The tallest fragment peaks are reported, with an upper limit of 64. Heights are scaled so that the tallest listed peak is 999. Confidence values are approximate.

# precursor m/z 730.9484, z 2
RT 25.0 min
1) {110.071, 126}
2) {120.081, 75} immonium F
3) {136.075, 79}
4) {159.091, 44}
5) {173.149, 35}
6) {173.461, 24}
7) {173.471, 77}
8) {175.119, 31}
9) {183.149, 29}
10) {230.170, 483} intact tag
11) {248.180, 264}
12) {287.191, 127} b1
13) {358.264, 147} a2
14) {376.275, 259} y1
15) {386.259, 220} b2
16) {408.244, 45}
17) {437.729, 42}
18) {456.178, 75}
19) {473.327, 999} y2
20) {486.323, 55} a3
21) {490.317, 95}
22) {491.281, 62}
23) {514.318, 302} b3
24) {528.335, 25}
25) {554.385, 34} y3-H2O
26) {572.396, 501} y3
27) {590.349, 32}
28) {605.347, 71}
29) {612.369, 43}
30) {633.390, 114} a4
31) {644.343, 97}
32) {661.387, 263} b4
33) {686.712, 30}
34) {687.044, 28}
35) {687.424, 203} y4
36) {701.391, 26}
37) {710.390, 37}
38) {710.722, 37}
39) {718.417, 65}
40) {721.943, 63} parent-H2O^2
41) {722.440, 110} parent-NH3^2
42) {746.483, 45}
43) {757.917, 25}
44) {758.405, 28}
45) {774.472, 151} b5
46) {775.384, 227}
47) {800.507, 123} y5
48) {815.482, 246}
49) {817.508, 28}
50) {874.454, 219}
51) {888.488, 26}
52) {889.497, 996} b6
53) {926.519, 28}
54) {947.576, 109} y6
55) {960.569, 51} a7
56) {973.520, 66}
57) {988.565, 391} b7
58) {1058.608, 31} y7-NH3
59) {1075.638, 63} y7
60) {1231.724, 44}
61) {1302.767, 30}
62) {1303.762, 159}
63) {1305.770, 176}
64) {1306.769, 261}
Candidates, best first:
1. (tmt)-GVQFIDVPK(tmt)	0.99
Modifications: a TMT 6/10/11-plex tag on the N-terminus and a TMT 6/10/11-plex tag on K9; Elemental formula: C63[13C]8H115N13[15N]2O17; Calculated mass: 1459.8804 Da; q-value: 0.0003

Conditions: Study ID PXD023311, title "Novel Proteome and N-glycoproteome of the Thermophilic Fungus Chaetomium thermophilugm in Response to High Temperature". Species: Thermochaetoides thermophila. Sample conditions: strain: CGMCC 3.17990; material: mycelium; medium: CCM medium; time: 3 days growth; temperature: 30, 50 and 55 °C mixed in one TMT set; fraction: 12. Cleaved with trypsin. Peptides were fragmented with HCD and the spectra were recorded on Q Exactive Plus.